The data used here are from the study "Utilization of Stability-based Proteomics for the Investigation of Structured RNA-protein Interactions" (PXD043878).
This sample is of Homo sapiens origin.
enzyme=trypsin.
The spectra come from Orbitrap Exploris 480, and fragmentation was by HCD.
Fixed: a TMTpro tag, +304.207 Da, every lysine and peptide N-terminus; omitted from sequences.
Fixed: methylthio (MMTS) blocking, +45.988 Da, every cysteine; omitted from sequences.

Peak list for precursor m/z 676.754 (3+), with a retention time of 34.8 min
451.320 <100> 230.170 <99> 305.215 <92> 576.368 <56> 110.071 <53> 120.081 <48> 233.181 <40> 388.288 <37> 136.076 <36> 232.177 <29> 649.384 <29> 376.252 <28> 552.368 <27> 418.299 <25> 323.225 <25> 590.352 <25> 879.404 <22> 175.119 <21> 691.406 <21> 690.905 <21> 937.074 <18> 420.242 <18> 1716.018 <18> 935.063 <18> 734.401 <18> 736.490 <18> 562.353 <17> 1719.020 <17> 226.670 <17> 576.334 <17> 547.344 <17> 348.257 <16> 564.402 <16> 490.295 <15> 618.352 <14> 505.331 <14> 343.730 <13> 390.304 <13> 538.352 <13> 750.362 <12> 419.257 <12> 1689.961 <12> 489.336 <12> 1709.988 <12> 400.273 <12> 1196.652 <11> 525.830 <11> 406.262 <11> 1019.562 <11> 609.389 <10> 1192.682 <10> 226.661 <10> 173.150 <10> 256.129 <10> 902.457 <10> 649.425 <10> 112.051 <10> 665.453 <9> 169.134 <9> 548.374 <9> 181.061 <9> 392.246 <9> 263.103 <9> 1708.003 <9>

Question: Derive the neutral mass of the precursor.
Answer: 2027.240 Da, where the mass equals 3 times (m/z − 1.00728).

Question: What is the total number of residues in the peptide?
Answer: It contains 10 residues.

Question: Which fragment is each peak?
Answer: 451.320 is y1 +K; 564.402 is y2 +L; 665.453 is y3 +T; 736.490 is y4 +A; 419.257 is b1 +N; 490.295 is b2 +A; 618.352 is b3 +Q; 525.830 is b4(2+) +K; 590.352 is b5(2+) +E; 305.215 is whole tag

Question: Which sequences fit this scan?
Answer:
#1 NAQKEIATLK: secure, 99%

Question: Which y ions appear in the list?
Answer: y1, y2, y3 and y4.

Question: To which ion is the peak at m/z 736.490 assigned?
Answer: Identity of m/z 736.490: y4 - the last 4 residues (ATLK), charge 1+.